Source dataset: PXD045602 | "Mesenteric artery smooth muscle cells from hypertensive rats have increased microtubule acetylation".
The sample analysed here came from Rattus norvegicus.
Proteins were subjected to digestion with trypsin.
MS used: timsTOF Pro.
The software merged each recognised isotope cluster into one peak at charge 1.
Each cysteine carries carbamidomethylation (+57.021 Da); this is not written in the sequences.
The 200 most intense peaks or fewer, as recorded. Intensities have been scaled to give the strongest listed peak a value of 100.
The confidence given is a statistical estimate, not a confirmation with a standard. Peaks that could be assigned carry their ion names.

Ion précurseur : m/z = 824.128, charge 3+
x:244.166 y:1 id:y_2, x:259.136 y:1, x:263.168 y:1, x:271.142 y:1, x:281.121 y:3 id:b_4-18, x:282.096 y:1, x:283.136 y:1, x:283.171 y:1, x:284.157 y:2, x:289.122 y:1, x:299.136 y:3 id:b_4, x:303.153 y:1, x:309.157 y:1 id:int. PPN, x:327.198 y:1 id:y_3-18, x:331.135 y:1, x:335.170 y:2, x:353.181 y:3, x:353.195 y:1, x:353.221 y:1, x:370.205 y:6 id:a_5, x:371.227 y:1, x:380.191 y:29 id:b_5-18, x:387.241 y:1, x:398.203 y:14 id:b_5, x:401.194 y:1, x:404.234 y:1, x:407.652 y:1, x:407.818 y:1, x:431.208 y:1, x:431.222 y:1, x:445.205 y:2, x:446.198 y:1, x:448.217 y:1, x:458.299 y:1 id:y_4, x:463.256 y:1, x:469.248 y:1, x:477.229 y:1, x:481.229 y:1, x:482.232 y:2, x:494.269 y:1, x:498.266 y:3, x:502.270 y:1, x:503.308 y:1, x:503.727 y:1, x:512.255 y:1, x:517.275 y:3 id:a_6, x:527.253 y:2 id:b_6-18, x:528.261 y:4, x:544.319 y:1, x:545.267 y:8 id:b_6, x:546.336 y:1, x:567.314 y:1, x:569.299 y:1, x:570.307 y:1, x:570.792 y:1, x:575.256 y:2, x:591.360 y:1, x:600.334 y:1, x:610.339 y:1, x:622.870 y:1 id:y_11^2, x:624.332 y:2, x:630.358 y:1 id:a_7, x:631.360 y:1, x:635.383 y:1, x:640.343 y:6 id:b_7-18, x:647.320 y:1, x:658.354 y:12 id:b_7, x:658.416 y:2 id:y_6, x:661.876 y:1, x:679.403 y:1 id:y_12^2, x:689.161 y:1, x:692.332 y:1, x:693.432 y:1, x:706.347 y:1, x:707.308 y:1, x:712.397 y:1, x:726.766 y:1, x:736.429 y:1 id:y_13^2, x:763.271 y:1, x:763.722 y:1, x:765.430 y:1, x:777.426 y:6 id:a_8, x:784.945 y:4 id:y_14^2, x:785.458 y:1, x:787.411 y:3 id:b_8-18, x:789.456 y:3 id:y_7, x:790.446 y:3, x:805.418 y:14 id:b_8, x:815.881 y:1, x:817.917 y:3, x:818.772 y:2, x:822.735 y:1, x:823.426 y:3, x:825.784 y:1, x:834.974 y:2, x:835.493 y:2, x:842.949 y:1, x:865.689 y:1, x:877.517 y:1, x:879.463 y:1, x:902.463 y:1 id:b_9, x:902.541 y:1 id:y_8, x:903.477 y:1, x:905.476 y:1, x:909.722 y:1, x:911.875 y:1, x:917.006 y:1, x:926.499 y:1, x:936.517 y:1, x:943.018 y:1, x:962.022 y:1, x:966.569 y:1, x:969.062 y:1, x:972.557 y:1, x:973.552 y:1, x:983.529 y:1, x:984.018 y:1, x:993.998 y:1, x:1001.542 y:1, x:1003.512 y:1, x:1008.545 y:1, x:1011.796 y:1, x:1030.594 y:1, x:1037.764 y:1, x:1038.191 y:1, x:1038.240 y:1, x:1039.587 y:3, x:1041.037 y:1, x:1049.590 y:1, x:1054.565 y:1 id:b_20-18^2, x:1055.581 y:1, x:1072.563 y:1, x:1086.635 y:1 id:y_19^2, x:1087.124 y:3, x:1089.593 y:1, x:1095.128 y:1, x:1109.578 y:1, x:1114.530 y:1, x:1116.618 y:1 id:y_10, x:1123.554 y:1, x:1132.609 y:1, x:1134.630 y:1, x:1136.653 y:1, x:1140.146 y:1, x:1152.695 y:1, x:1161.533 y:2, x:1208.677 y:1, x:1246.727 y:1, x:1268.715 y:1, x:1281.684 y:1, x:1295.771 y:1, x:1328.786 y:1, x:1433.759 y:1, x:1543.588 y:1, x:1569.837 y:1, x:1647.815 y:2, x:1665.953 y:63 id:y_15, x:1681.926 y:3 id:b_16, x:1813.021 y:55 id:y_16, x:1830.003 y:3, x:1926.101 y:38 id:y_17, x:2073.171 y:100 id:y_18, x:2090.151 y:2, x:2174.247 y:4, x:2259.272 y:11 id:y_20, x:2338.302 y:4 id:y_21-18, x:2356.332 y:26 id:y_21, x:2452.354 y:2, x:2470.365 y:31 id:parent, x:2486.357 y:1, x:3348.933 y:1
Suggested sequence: GGPSVFIFPPNIKDVLMISLTPK
Confidence in the match: 99%
Other contenders: none
PTMs: none
Formula: C117H188N26O30S
Intensity explained: 77%
Cleavages seen: 17 of 22